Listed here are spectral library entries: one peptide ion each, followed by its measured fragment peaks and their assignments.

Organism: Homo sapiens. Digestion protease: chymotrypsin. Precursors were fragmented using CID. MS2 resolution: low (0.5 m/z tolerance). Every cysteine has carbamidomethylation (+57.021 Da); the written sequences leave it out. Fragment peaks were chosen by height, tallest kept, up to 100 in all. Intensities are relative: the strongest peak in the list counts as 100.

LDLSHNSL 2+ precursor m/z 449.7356
BEGIN PEAKS
(132.2,2) y1
(157.2,2)
(183.2,14)
(184.2,1)
(201.2,14) a2 or y2-H2O
(202.2,1)
(219.2,4) y2
(229.2,39) b2
(230.2,3)
(249.1,1)
(279.2,15) y5^2+
(280.2,3)
(283.2,1)
(302.2,4)
(303.2,4)
(308.2,1)
(314.3,1)
(315.3,1)
(316.3,1)
(327.0,2)
(333.3,2)
(334.3,1)
(335.8,10) y6^2+
(342.2,6) b3
(343.2,1)
(349.7,2)
(350.4,2)
(352.6,1)
(358.9,4)
(361.6,4)
(366.6,2)
(369.3,1)
(370.3,6)
(375.4,7)
(376.3,1)
(384.3,14) b7^2+ or y7-H2O^2+
(384.9,3)
(386.3,1)
(392.2,1)
(393.2,2)
(400.4,3)
(404.4,2)
(409.3,2)
(411.4,2)
(414.3,1)
(417.8,6)
(418.4,7)
(422.5,1)
(423.3,4)
(426.0,2)
(426.8,28)
(427.4,9)
(428.4,1)
(429.3,2) b4
(430.2,1)
(431.6,10)
(432.3,22)
(437.8,3)
(438.5,1)
(440.7,48) precursor-H2O^2+
(441.3,67)
(443.4,3)
(470.2,6) y4
(519.4,2)
(539.3,6) y5-H2O
(540.3,3)
(548.3,2) b5-H2O
(551.7,8)
(552.9,1)
(557.3,34) y5
(558.3,6) y5 iso1
(565.4,2)
(566.3,4) b5
(567.5,2)
(590.4,1)
(591.4,1)
(600.2,2)
(601.3,3)
(602.4,1)
(619.4,13)
(620.4,7)
(621.4,2)
(639.3,2)
(652.3,8)
(653.3,8) y6-NH3
(654.3,4) y6-NH3 iso1
(670.4,100) y6
(671.3,21) y6 iso1
(680.3,8) b6
(681.3,2) b6 iso1
(732.4,3)
(733.3,1)
(749.4,5) b7-H2O
(750.3,6) b7-NH3
(751.3,1) b7-NH3 iso1
(767.4,27) b7
(768.4,11)
(769.3,1)
(785.4,25) y7
(786.3,6) y7 iso1
END PEAKS
Estimated confidence: 95%
Competing matches: LDLSHNSI, probability 5%

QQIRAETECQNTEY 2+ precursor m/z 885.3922
BEGIN PEAKS
(293.2,4) y2-H2O
(412.2,3) y3
(509.2,5)
(517.3,4)
(518.3,11)
(526.3,8) b4 or y4
(527.3,3)
(580.3,4) b5-NH3
(597.4,4) b5
(598.3,3)
(615.2,7)
(616.3,5)
(633.2,12)
(634.3,3)
(643.4,3)
(654.3,6) y5
(662.4,4)
(671.1,5)
(671.9,3)
(680.1,6)
(699.5,4)
(700.6,3)
(701.8,3)
(704.5,4)
(708.5,3)
(709.4,21) b6-NH3
(710.4,9) b6-NH3 iso1
(712.8,14)
(713.5,16)
(721.7,24)
(722.4,18)
(726.4,20) b6
(727.4,10) b6 iso1
(729.7,3)
(730.7,28)
(738.6,3)
(753.4,3)
(754.4,14)
(762.3,3)
(763.6,5)
(764.6,3)
(768.7,7)
(769.3,4)
(772.5,8)
(777.3,27)
(778.1,32)
(780.8,3)
(781.5,4)
(786.2,66)
(787.1,19)
(795.1,81) b13^2+
(796.1,13)
(797.3,5)
(798.3,3)
(810.4,11) b7-NH3
(811.4,6) b7-NH3 iso1
(814.4,32) y6
(815.3,15) y6 iso1
(827.5,10) b7
(828.5,6) b7 iso1
(845.6,6)
(846.4,3)
(850.6,4)
(859.2,11)
(860.0,6)
(863.4,6)
(867.7,53)
(868.6,72)
(876.7,100) precursor-H2O^2+
(877.5,19)
(878.3,3)
(939.5,39) b8-NH3
(940.5,21) b8-NH3 iso1
(943.3,8) y7
(944.3,3) y7 iso1
(956.5,33) b8
(957.5,20) b8 iso1
(1027.4,2) y8-NH3
(1044.4,11) y8
(1045.4,9) y8 iso1
(1099.5,8) b9-NH3
(1100.5,5) b9-NH3 iso1
(1116.5,10) b9
(1117.5,6) b9 iso1
(1227.5,11) b10-NH3
(1228.5,8) b10-NH3 iso1
(1244.6,15) b10 or y10
(1245.6,13)
(1341.6,7) b11-NH3
(1342.6,6) b11-NH3 iso1
(1358.7,7) b11
(1359.7,6) b11 iso1
(1400.6,4) y11
(1401.6,3) y11 iso1
(1442.7,7) b12-NH3
(1443.7,6) b12-NH3 iso1
(1459.7,3) b12
(1460.7,2) b12 iso1
(1513.7,3) y12
(1514.7,4)
END PEAKS
Estimated confidence: 99%

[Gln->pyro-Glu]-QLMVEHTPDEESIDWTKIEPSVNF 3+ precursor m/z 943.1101
BEGIN PEAKS
(398.2,2)
(399.3,2)
(456.3,2)
(545.3,2)
(551.4,2)
(563.3,20) y5
(564.3,5) y5 iso1
(569.3,5)
(654.5,2)
(664.5,4)
(682.4,6)
(692.4,3) y6
(715.4,2)
(721.4,2) b6
(739.5,4)
(796.2,2)
(805.4,2)
(812.2,2)
(840.9,2)
(843.7,2)
(844.6,3)
(846.6,2)
(852.1,4)
(853.4,2)
(868.4,2)
(870.4,2)
(872.1,2)
(873.2,1)
(875.3,2)
(878.2,2)
(882.1,3)
(883.1,2)
(884.7,2)
(886.9,1)
(888.4,5)
(889.3,1)
(890.1,2)
(891.0,1)
(894.1,2)
(897.5,3)
(898.8,2)
(899.6,3)
(903.2,2)
(906.1,2)
(907.4,3)
(908.6,2)
(910.7,3)
(911.7,2)
(912.7,3)
(914.9,2)
(916.8,7)
(919.0,2)
(920.0,2)
(920.7,2)
(922.2,4)
(923.3,4)
(924.8,2)
(925.5,9)
(927.4,2)
(928.2,3)
(931.5,4)
(932.5,2)
(933.5,3) y8
(934.6,2) y8 iso1
(985.5,2)
(989.1,1)
(1003.6,2)
(1034.6,3)
(1035.6,2)
(1038.1,2)
(1040.7,1)
(1042.2,2)
(1058.5,2)
(1059.8,2)
(1065.5,2)
(1068.8,16) b18^2+
(1069.7,4)
(1072.9,1)
(1093.4,1)
(1124.2,2)
(1125.2,2)
(1133.3,100) b19^2+
(1134.1,19)
(1135.1,3)
(1137.4,2)
(1163.6,1)
(1170.2,2)
(1182.1,2)
(1216.3,2)
(1224.9,2)
(1225.8,2)
(1265.9,5)
(1266.9,2)
(1274.9,24) b22^2+
(1275.6,9)
(1292.6,2)
(1332.0,7)
(1332.8,5)
(1492.7,1)
(1607.6,2)
END PEAKS
Estimated confidence: 99%